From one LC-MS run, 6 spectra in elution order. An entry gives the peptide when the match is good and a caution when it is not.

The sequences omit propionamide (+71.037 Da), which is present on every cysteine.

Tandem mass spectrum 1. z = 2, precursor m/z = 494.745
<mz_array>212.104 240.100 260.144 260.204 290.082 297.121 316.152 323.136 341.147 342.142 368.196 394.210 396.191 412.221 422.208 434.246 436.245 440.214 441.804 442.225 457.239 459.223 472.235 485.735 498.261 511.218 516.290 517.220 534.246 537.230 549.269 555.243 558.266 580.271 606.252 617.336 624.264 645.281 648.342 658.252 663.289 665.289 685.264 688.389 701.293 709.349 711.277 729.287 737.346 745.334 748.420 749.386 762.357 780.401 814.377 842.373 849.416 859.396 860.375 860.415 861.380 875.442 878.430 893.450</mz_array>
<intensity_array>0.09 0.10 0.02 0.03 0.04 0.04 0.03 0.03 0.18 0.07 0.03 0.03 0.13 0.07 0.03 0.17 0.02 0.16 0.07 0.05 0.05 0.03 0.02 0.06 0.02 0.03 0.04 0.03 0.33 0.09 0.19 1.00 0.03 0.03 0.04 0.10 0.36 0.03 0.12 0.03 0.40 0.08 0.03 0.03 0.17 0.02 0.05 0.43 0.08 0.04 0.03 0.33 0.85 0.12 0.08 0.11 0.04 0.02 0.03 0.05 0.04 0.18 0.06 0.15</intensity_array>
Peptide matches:
1) QE(-h2o)TVDCLK - 0.60
Precursor neutral mass: 987.475 Da
Ion assignments: y3 434.246, y4 549.269, y5 648.342, y6 749.386, y7 860.415, b2 240.100, b3 341.147, b4 440.214, b5 555.243, b6 729.287, b7 842.373, b3-H2O 323.136, b4-H2O 422.208, b5-H2O 537.230, b6-H2O 711.277, a2 212.104, a4 412.221, a6 701.293, a7 814.377, precursor-H2O²⁺ 485.735, int DC 290.082, int TVD 316.152

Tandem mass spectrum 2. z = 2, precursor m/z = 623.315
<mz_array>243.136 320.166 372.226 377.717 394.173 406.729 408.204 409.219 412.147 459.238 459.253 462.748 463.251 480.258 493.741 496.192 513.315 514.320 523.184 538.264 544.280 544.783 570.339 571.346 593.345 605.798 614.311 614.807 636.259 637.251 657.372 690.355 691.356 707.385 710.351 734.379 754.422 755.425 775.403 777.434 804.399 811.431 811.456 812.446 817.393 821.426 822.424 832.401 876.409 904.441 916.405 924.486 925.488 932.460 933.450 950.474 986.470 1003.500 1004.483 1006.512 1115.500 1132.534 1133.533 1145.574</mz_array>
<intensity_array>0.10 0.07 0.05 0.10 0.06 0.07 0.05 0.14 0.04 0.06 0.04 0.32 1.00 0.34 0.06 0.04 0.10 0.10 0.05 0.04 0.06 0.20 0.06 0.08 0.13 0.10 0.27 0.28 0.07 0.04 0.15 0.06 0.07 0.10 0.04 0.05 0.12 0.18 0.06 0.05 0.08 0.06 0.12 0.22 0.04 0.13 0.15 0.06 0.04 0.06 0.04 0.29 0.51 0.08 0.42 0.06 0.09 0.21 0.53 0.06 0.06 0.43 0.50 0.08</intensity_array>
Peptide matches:
1) LEAE(-h2o)NNLAAYR - 0.60
Precursor neutral mass: 1244.615 Da
Ion assignments: y3 409.219, y4 480.258, y5 593.345, y6 707.385, y7 821.426, y8 932.460, y9 1003.500, y10 1132.534, b2 243.136, y6-NH3 690.355, y7-NH3 804.399, y9-NH3 986.470, y9-NH3²⁺ 493.741, y10-NH3 1115.500, b6-NH3 636.259, precursor-H2O²⁺ 614.311, precursor-NH3²⁺ 614.807, y10 M+1 1133.533

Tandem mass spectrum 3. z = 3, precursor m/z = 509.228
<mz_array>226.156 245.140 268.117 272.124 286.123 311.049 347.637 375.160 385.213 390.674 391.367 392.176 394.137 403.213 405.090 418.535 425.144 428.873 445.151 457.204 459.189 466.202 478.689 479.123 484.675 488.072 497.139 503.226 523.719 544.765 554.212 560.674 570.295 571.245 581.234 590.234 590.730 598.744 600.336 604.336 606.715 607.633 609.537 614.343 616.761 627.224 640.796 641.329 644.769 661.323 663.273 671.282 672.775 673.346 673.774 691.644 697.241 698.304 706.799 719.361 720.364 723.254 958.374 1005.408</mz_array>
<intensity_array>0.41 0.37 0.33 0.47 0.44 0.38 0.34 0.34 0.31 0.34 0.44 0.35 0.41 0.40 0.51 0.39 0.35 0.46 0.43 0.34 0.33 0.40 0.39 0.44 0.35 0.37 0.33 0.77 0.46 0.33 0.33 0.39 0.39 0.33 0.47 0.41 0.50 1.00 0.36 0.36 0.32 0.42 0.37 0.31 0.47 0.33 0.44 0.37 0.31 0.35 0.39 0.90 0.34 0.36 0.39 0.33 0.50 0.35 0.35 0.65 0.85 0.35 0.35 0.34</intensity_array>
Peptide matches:
1) LAAEGQAIDGAELSK, carrying an iron(III) ion in place of three protons (+52.911 Da) at an undetermined site - 0.40
Precursor neutral mass: 1524.662 Da
Ion assignments: y6 604.336, y11²⁺ 571.245, y13²⁺ 671.282, y14²⁺ 706.799, b4 385.213, b6 570.295, b7 641.329, precursor-H2O³⁺ 503.226

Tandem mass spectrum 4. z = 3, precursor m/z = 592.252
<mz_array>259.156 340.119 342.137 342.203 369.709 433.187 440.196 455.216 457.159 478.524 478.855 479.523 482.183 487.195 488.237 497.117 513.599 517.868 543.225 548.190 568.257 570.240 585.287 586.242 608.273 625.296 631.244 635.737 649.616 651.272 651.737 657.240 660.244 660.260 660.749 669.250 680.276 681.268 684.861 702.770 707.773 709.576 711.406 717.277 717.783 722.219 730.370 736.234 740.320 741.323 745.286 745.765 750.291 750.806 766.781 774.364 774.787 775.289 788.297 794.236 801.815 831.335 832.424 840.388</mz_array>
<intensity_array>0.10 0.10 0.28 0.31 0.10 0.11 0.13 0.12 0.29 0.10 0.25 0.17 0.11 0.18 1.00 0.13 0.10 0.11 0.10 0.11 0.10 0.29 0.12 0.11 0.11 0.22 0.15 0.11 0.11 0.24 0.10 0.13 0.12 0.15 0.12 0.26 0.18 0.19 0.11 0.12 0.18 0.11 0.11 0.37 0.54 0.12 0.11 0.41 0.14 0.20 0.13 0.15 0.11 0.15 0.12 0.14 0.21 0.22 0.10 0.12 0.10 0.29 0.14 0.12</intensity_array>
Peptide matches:
1) LLDPEDISVDHPDEK with an iron(III) ion in place of three protons (+52.911 Da); the site is not settled - 0.90
From protein: Spectrin beta chain, non-erythrocytic 1 (SPTBN1, Q01082)
Position in protein: 250-264
Precursor neutral mass: 1773.734 Da
Ion assignments: y4 488.237, y5 625.296, y6 740.320, y12²⁺ 717.277, y13²⁺ 774.787, y14²⁺ 831.335, b3 342.203, b6 736.234, b13²⁺ 750.291, y5-NH3 608.273, y11-NH3²⁺ 660.244, precursor-H2O³⁺ 586.242, y11-NH3²⁺ M+1 660.749, y12²⁺ M+1 717.783, y13²⁺ M+1 775.289

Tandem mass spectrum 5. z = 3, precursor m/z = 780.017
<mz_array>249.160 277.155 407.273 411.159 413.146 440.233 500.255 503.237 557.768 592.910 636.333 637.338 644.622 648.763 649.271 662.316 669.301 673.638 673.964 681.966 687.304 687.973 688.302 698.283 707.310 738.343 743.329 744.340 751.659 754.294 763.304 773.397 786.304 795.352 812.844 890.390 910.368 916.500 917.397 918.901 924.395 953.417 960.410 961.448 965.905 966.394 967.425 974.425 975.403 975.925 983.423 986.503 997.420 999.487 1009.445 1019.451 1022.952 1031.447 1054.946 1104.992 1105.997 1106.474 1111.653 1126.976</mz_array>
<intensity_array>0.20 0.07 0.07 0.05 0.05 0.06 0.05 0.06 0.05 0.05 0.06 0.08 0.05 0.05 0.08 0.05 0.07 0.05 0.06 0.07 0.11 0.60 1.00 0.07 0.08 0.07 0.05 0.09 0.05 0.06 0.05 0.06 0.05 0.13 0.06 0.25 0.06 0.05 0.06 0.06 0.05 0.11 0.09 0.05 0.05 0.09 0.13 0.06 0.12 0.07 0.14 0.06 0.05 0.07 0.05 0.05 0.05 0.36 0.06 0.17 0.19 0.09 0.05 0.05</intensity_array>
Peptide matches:
1) LYPWGVVEVENPEHNDFLK with an iron(III) ion in place of three protons (+52.911 Da); the site is not settled - 0.40
Precursor neutral mass: 2337.029 Da
Ion assignments: y3 407.273, y5 636.333, y6 773.397, y8 999.487, y8²⁺ 500.255, y17²⁺ 1031.447, y17³⁺ 687.973, b2 277.155, b16²⁺ 966.394, y11-H2O²⁺ 662.316, y16-NH3²⁺ 974.425, y17-NH3²⁺ 1022.952, a2 249.160, y17³⁺ M+1 688.302

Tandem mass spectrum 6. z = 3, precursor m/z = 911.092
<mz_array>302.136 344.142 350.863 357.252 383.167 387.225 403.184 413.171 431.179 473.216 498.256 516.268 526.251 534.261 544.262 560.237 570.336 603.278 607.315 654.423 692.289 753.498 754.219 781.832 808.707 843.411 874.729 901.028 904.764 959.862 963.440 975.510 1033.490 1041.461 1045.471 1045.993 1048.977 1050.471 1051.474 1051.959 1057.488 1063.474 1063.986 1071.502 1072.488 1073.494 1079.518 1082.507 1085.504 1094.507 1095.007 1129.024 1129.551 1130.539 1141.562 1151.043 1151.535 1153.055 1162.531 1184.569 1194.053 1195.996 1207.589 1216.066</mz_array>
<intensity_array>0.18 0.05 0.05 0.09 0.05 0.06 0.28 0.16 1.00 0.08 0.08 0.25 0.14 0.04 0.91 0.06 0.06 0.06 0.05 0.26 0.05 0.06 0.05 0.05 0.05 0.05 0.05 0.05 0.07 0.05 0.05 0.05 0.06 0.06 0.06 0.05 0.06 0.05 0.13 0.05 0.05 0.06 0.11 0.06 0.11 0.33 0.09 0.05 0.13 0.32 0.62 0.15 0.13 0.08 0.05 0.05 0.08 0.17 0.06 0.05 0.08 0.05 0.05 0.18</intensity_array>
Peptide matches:
1) SDVEIPATVTAFSFEDDTVPLSPLK, carrying an iron(III) ion in place of three protons (+52.911 Da) at an undetermined site - 0.40
Precursor neutral mass: 2730.254 Da
Ion assignments: y3 357.252, y6 654.423, y7 753.498, y19²⁺ 1045.993, y20²⁺ 1094.507, y21²⁺ 1151.043, b3 302.136, b4 431.179, b5 544.262, y20-H2O²⁺ 1085.504, b4-H2O 413.171, b5-H2O 526.251, a4 403.184, a5 516.268, y20²⁺ M+1 1095.007

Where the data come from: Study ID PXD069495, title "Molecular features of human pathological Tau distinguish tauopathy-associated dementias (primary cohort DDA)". The specimen is from Homo sapiens. Recorded for this sample: material: cerebral cortex; clinical group: chronic traumatic encephalopathy; extract: sarkosyl-insoluble fraction. Protein digestion was performed with trypsin. The peptides were measured on timsTOF Pro.